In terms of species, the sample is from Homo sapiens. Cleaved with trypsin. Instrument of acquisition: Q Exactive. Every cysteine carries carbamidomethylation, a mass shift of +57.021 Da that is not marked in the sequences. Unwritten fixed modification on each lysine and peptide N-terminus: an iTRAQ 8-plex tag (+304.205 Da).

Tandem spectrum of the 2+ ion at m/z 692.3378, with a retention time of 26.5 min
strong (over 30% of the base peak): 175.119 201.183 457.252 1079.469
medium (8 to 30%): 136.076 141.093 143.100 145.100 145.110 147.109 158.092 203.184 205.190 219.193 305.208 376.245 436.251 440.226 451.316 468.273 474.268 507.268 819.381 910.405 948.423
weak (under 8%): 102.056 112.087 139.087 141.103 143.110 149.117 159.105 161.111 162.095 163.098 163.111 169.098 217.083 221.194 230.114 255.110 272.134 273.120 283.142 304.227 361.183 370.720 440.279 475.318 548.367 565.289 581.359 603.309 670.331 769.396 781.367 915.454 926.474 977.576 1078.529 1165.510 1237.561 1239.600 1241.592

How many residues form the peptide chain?
Its length is 9 residues.

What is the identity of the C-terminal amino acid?
Arginine (R).

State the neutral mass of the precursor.
The m/z less the proton mass (1.00728), all multiplied by 2, is 1382.661 Da.

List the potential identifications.
MESEELADR (0.99)

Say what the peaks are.
- 175.12: y1+
- 474.27: y4+
- 819.38: y7+
- 436.25: b1+
- 948.42: y8+
- 158.09: y1-NH3+
- 910.41: b5+
- 272.13: y2-H2O+
- 112.09: imm. R-NH3
- 603.31: y5+
- 565.29: b2+
- 102.06: imm. E
- 781.37: b4+
- 273.12: y2-NH3+
- 361.18: y3+